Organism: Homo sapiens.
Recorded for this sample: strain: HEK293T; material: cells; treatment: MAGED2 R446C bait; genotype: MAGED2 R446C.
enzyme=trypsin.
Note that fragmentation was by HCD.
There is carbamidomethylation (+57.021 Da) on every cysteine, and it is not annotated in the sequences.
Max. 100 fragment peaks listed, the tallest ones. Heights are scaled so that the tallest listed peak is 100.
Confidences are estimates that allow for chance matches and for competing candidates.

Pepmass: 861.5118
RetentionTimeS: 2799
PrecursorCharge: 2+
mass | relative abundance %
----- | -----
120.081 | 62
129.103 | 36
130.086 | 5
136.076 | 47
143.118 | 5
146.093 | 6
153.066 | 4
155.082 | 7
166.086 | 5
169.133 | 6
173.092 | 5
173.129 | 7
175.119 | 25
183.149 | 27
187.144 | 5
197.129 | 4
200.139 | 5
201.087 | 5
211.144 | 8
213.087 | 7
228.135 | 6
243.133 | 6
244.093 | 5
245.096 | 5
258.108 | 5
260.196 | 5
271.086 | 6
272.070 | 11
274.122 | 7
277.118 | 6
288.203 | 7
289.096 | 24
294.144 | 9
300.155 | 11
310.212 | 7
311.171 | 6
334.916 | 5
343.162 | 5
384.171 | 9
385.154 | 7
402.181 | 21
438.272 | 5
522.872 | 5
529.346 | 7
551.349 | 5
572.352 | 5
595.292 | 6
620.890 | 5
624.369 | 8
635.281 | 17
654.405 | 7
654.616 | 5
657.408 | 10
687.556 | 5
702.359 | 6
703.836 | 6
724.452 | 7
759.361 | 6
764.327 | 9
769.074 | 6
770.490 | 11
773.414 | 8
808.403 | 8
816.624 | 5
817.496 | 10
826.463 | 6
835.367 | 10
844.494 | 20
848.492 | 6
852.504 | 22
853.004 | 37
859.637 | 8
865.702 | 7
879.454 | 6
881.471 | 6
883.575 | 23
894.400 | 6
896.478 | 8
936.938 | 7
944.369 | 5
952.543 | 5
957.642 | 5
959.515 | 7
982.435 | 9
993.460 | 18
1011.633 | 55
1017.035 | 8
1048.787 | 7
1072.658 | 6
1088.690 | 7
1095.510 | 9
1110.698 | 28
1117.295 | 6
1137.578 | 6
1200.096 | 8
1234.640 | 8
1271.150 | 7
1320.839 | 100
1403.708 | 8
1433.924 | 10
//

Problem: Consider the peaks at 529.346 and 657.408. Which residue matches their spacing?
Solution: The spacing comes out at 128.062. That corresponds to glutamine (Q), residue mass 128.059.

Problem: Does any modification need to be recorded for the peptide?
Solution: Negative.

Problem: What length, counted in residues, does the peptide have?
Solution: Peptide length = 14 residues.

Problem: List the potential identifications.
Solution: QCLPLVQLIQQLLR
Certainty: very strong, 99%

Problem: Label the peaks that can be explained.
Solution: 175.119 [y(1)] | 271.086 [b(2)-H2O] | 272.070 [b(2)-NH3] | 288.203 [y(2)] | 289.096 [b(2)] | 310.212 [internal PLV] | 384.171 [b(3)-H2O] | 385.154 [b(3)-NH3] | 402.181 [b(3)] | 438.272 [internal PLVQ] | 529.346 [y(4)] | 595.292 [b(5)-NH3] | 657.408 [y(5)] | 770.490 [y(6)] | 852.504 [precursor-H2O++] | 853.004 [precursor-NH3++] | 883.575 [y(7)] | 1011.633 [y(8)] | 1110.698 [y(9)] | 1320.839 [y(11)] | 1433.924 [y(12)]

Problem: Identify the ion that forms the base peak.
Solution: The ion y(11) gives the peak at m/z 1320.839; it corresponds to the last 11 residues (PLVQLIQQLLR), charge 1+.

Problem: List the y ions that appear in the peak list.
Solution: y1, y2, y4, y5, y6, y7, y8, y9, y11 and y12.

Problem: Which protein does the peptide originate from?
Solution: E3 ubiquitin-protein ligase HERC2 (HERC2, O95714), residues 1004 to 1017.